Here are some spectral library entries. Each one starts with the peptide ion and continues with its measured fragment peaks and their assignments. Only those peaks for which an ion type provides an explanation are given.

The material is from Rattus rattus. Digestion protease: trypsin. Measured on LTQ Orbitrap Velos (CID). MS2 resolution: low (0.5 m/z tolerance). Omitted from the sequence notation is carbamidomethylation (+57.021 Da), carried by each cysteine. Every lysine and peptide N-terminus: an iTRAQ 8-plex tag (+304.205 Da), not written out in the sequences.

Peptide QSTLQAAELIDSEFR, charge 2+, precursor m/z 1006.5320
Peak: 322.3, Intensity: 44 = y2;
Peak: 433.4, Intensity: 30 = b1;
Peak: 538.2, Intensity: 39 = y4;
Peak: 862.6, Intensity: 80 = b5;
Peak: 863.5, Intensity: 16 = b5 iso1;
Peak: 933.7, Intensity: 16 = b6;
Peak: 1079.8, Intensity: 28 = y9;
Peak: 1150.7, Intensity: 100 = y10;
Peak: 1151.8, Intensity: 16 = y10 iso1;
Peak: 1278.7, Intensity: 30 = y11;
Peak: 1279.6, Intensity: 20 = y11 iso1;
Peak: 1359.9, Intensity: 31 = b10;
Peak: 1391.8, Intensity: 21 = y12;
Peak: 1458.0, Intensity: 20 = b11-NH3;
Peak: 1475.0, Intensity: 97 = b11;
Peak: 1476.0, Intensity: 39 = b11 iso1;
Peak: 1580.0, Intensity: 45 = y14;
Peak: 1691.0, Intensity: 31 = b13;
Peak: 1692.0, Intensity: 16 = b13 iso1
Match confidence: confident

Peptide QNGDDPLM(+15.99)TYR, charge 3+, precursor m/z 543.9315
Peak: 338.3, Intensity: 7 = y2;
Peak: 399.0, Intensity: 100 = y6++;
Peak: 417.8, Intensity: 11 = b5++;
Peak: 439.3, Intensity: 26 = y3;
Peak: 440.4, Intensity: 6 = y3 iso1;
Peak: 456.5, Intensity: 25 = y7++;
Peak: 466.4, Intensity: 26 = b6++;
Peak: 513.6, Intensity: 12 = y8++ or b7-H2O++;
Peak: 568.3, Intensity: 10 = y4-H2O;
Peak: 586.2, Intensity: 32 = y4;
Peak: 587.4, Intensity: 16 = y4 iso1;
Peak: 596.4, Intensity: 16 = b8++;
Peak: 599.4, Intensity: 13 = y10++;
Peak: 647.0, Intensity: 10 = b9++;
Peak: 699.2, Intensity: 8 = y5;
Peak: 719.3, Intensity: 23 = b4;
Peak: 796.2, Intensity: 27 = y6;
Peak: 797.2, Intensity: 12 = y6 iso1;
Peak: 834.2, Intensity: 29 = b5;
Peak: 835.1, Intensity: 8 = b5 iso1;
Peak: 911.2, Intensity: 9 = y7
Match confidence: confident

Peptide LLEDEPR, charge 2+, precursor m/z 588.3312
Peak: 175.1, Intensity: 14 = y1;
Peak: 254.3, Intensity: 4 = y2-H2O;
Peak: 272.3, Intensity: 100 = y2;
Peak: 383.3, Intensity: 12 = y3-H2O;
Peak: 390.4, Intensity: 7 = a1;
Peak: 401.3, Intensity: 19 = y3;
Peak: 418.4, Intensity: 28 = b1;
Peak: 531.5, Intensity: 4 = b2;
Peak: 532.5, Intensity: 2 = b2 iso1;
Peak: 645.4, Intensity: 2 = y5;
Peak: 660.6, Intensity: 4 = b3;
Peak: 758.5, Intensity: 8 = y6;
Peak: 775.6, Intensity: 23 = b4;
Peak: 776.7, Intensity: 7 = b4 iso1;
Peak: 904.7, Intensity: 25 = b5;
Peak: 905.7, Intensity: 8 = b5 iso1
Match confidence: confident